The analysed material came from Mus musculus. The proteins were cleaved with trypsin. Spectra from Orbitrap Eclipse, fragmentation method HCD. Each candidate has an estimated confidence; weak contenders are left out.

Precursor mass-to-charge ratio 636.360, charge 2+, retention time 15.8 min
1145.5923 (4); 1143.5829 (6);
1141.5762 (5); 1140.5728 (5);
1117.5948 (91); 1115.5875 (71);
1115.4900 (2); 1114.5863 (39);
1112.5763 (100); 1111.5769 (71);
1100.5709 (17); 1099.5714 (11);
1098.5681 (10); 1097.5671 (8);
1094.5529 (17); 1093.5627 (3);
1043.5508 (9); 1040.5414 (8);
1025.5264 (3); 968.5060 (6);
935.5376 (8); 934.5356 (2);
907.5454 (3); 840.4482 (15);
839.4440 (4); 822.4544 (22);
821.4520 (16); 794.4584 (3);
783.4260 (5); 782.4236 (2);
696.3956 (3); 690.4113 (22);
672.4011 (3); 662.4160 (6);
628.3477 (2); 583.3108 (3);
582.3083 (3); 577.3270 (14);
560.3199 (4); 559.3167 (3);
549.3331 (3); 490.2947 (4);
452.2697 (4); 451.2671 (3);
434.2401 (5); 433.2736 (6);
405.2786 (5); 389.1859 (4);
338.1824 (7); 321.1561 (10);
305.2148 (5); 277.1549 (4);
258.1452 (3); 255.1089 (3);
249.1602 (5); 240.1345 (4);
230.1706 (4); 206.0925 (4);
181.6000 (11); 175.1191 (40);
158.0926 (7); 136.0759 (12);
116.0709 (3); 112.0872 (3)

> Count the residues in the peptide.
Residue count: 8.

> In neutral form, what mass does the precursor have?
In daltons, 1270.705, from (m/z − 1.00728) × 2.

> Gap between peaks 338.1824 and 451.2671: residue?
The spacing comes out at 113.0847. That corresponds to leucine or isoleucine (L/I), residue mass 113.0841.

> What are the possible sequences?
(tmtpro)-QGSLMLYR
Probability correct: 99%

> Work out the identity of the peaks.
112.0872,immonium R-NH3
136.0759,immonium Y
158.0926,y1-NH3
175.1191,y1
240.1345,int(GSL-H2O)
258.1452,int(GSL)
305.2148,tag ion
321.1561,y2-NH3
338.1824,y2
389.1859,int(GSLM)
405.2786,a1
433.2736,b1
434.2401,y3-NH3
451.2671,y3
490.2947,b2
549.3331,a3
559.3167,b3-H2O
577.3270,b3
582.3083,y4
662.4160,a4
672.4011,b4-H2O
690.4113,b4
782.4236,y6
821.4520,b5
839.4440,y7
934.5356,b6

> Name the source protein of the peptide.
Processing of 1, ribonuclease P/MRP family, (S. cerevisiae) (Pop1, Q8K205), residues 289 to 296.